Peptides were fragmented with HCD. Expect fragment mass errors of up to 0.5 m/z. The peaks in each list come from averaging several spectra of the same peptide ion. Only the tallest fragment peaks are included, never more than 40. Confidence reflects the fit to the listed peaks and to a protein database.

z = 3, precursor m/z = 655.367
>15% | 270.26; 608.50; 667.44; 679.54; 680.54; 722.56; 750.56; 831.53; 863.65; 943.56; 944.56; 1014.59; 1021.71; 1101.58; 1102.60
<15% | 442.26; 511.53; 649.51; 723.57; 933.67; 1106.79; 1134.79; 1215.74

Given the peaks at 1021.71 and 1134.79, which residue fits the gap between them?
Peak-to-peak difference 113.08; matches leucine or isoleucine (L/I), residue mass 113.08.

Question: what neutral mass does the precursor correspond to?
Subtract 1.00728 from the m/z and multiply the result by 3: 1963.079 Da.

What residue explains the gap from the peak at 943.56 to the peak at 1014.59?
That is a gap of 71.03, so it matches alanine (A) (residue mass 71.04).

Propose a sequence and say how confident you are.
- RLPLQAALSALYYDELK, very strong

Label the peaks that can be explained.
750.56 b7; 679.54 b6; 608.50 b5; 667.44 y5; 943.56 y7; 1101.58 y9; 1021.71 b10; 722.56 a7 or b13-NH3(2+); 1014.59 y8; 863.65 b8; 1102.60 y9 isotope; 270.26 b2; 680.54 b6 isotope; 944.56 y7 isotope; 1134.79 b11; 933.67 b9-NH3; 511.53 b10(2+); 1106.79 a11

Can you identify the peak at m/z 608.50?
Ion: b5. m/z: 608.50. Corresponds to the first 5 residues (RLPLQ), charge 1+.

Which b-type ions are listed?
b2, b5, b6, b7, b8, b10 and b11.